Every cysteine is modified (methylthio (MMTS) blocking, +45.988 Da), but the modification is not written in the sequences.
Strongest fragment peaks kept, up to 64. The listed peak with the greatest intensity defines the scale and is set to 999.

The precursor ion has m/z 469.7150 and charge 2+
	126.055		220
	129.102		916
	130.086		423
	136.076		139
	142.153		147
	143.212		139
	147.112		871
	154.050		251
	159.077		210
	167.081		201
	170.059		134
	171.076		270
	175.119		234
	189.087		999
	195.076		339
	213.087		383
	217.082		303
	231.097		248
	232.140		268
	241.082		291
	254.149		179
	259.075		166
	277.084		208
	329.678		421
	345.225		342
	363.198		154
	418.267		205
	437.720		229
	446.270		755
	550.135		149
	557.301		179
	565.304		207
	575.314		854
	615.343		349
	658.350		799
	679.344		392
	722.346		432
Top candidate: SEM(ox)ETLGR [0.99]
Mods: oxidation on M3 | Theoretical neutral mass: 937.4175 Da | Mass error: -2.2 ppm | Bond coverage: 6 of 7 | Protein match: Protein kinase domain-containing protein (AXG93_1629s1070, A0A176WDN2) | Residues: 496-503 | Species: Marchantia polymorpha | Observed mass: 937.415 Da | Stretches of unproven order: S1-E2
Fragment matches: y1 175.119, a2 189.087, b2 217.082, y2 232.140, y3 345.225, p-CH4SO^2 437.720, y4 446.270, y5-H2O 557.301, y5 575.314, y6-CH4SO 658.350, y6 722.346

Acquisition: Origin (species): Marchantia polymorpha. The digest was prepared with trypsin. Which instrument and fragmentation? Orbitrap Exploris 480 and HCD.